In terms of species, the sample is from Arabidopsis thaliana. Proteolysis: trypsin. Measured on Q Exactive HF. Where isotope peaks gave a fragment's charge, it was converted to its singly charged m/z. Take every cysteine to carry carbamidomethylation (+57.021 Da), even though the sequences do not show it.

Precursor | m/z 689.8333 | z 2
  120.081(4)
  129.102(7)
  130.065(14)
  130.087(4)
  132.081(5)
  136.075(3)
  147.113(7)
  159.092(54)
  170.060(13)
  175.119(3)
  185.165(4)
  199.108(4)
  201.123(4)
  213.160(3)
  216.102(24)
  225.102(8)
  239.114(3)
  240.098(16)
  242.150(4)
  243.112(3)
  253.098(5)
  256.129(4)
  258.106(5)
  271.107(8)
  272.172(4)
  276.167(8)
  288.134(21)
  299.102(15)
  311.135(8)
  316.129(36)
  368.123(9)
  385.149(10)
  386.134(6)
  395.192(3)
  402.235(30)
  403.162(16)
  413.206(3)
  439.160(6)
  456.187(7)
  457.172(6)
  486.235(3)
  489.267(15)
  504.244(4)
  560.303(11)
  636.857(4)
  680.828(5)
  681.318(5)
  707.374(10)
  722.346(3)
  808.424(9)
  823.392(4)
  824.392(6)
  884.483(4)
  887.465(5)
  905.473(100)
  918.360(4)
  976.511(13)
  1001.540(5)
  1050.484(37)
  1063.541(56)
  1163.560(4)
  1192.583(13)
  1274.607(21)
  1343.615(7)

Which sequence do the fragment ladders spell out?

The precursor at m/z 689.8333 with charge 2+ has a neutral mass of 1377.652 Da.

y fragments, read from the C-terminus, starting with one water and one proton (19.018):
y1 147.113: +128.095 = K
y? 402.235: +255.122 = a gap, left open
y? 489.267: +87.032 = S
y? 560.303: +71.036 = A
y? 707.374: +147.071 = F
y? 808.424: +101.050 = T
y? 905.473: +97.049 = P
y? 976.511: +71.038 = A
y? 1063.541: +87.030 = S
y? 1192.583: +129.042 = E
Delta mass, final y ion to intact peptide (MH+): 186.08 = W

b series, read from the N-terminus, starting from a proton (1.007):
b2 316.129: +315.122 = a gap that may be E + W (this step gives no order)
b3 403.162: +87.033 = S

Together the steps give WESAPTFAS[gap 255.122]K, with each open stretch written as its mass.

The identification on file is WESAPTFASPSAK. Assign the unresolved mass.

255.122 = PSA (calculated 255.122)
The peptide's calculated mass is 1377.656 Da.

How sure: high
Labelled peaks: imm(F) (120.081), y1-H2O (129.102), y1-NH3 (130.087), y1 (147.113), imm(W) (159.092), internal-PT (199.108), y2-NH3 (201.123), internal-SAP (256.129), a2 (288.134), b2 (316.129), b3-H2O (385.149), y4 (402.235), b3 (403.162), b4-H2O (456.187), y5 (489.267), internal-PTFAS (504.244), y6 (560.303), p-H2O++ (680.828), p-NH3++ (681.318), y7 (707.374), y8 (808.424), y9-H2O (887.465), y9 (905.473), y10 (976.511), y11 (1063.541), y12 (1192.583)